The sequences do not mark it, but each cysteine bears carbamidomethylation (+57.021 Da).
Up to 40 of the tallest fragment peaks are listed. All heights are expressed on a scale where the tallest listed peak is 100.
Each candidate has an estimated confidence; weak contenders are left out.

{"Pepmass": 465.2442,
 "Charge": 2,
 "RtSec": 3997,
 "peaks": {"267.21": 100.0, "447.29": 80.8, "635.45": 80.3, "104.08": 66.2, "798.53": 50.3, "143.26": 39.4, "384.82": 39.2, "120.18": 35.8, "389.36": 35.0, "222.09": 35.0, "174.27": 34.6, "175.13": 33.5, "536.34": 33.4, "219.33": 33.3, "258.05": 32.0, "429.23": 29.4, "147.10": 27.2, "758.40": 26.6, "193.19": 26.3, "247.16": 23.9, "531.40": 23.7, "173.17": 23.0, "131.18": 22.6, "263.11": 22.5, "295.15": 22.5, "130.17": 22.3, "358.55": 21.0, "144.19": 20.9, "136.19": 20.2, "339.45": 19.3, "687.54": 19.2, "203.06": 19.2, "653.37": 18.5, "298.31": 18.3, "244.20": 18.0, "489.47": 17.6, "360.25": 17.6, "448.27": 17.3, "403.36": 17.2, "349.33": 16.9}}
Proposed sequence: MYVFLEK
Certainty: 98%
Modified residues: none
Chemical formula: C45H68N8O11S
Calculated mass: 928.4728 Da
Precursor error: +1.1 ppm
Intensity explained: 34%
Protein: Large ribosomal subunit protein uL5 (rplE, Q9RXJ0)
Position in protein: 96-102
Neutral mass: 928.474 Da
Order not shown by the fragments: L5-E6
Interpreted peaks: a2 at 267.21, y5 at 635.45, y6 at 798.53, Imm-F at 120.18, y3 at 389.36, y4 at 536.34, y1 at 147.10, b2 at 295.15, y1-NH3 at 130.17, Imm-Y at 136.19

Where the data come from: Protein cleavage by trypsin. The fragmentation method was HCD. Fragment tolerance: 0.5 m/z.